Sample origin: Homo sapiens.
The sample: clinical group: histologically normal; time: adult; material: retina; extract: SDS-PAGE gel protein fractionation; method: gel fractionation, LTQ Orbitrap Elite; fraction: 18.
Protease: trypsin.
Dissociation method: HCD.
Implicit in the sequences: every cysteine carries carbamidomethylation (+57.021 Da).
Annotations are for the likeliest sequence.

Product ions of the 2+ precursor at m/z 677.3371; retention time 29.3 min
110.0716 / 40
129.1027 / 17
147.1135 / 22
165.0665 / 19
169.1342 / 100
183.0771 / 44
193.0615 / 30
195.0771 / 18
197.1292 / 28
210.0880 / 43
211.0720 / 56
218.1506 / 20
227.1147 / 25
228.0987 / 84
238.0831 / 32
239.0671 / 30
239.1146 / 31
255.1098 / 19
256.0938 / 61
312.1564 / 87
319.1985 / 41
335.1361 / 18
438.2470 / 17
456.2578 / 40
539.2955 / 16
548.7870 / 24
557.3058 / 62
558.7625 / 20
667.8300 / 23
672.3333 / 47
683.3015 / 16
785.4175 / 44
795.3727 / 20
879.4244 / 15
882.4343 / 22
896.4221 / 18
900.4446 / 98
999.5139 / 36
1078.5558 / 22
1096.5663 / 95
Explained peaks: {"y(1) +K": 147.11, "y(2) +A": 218.15, "y(3) +T": 319.20, "y(4) +H": 456.26, "y(5) +T": 557.31, "y(6) +D": 672.33, "y(7) +I": 785.42, "y(8) +D": 900.44, "y(9) +V": 999.51, "y(10) +P": 1096.57, "y(10)^2": 548.79, "y(1)-H2O": 129.10, "y(4)-H2O": 438.25, "y(5)-H2O": 539.30, "y(8)-H2O": 882.43, "y(10)-H2O": 1078.56, "PV-CO internal": 169.13, "PV internal": 197.13, "TH internal": 239.11, "PVD internal": 312.16, "immonium H": 110.07}
Rank 1: (+42.01)-QSPVDIDTHTAK (99%)
Modified residues: acetylation on the N-terminus
Molecular formula: C57H92N16O22
Error: +1.8 ppm
Matched intensity: 61%
Bonds covered: 10 of 11
Protein: Carbonic anhydrase 2 (CA2, P00918)
Measured neutral mass: 1352.660 Da
Order not shown by the fragments: Q1-S2